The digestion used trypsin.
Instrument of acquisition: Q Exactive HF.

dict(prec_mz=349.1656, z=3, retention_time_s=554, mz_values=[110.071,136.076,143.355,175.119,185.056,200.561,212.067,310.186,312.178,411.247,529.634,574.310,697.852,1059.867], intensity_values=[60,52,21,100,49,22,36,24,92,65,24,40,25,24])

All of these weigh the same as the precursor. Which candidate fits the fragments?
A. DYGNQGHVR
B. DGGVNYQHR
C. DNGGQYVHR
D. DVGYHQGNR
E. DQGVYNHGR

Pick C, DNGGQYVHR.

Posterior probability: 99%
Peak labels: H immonium (110.071); Y immonium (136.076); y1 (175.119); b2-H2O (212.067); y2 (312.178); y3 (411.247); y4 (574.310)